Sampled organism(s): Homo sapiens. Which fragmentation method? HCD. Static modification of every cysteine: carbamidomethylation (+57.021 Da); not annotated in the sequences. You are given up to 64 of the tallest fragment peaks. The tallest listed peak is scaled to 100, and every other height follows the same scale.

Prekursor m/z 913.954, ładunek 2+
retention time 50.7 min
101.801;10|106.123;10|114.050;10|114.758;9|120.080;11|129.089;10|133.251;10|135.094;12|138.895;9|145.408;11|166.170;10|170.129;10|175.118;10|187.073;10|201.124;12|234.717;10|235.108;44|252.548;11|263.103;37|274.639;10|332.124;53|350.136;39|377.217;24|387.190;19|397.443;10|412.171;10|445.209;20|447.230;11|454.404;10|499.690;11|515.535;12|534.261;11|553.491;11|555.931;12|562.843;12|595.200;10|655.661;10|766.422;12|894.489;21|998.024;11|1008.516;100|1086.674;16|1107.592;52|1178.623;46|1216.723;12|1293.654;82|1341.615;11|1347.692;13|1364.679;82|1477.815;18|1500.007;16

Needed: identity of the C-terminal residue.
Arginine (R)

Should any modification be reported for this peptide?
Negative.

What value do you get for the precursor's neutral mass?
Result 1825.893 Da; calc: (m/z − 1.00728) × 2.

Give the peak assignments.
- 175.118: y1
- 377.217: y3
- 766.422: y6
- 894.489: y7
- 1008.516: y8
- 1107.592: y9
- 1178.623: y10
- 1293.654: y11
- 1364.679: y12
- 263.103: b2
- 350.136: b3
- 534.261: b5
- 332.124: b3-18
- 445.209: b4-18
- 235.108: a2
- 187.073: internal-AD
- 201.124: internal-SL
- 387.190: internal-SLAD
- 120.080: immonium F

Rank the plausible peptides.
DFSLADAVNQEFLTTR 99%

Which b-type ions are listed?
b2, b3 and b5.

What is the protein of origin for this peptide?
Desmin (DES, P17661), residues 90 to 105.

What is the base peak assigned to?
For m/z 1008.516, the assignment is y8: the last 8 residues (NQEFLTTR), charge 1+.

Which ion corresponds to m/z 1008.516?
That peak, m/z 1008.516, is y8: the last 8 residues (NQEFLTTR), charge 1+.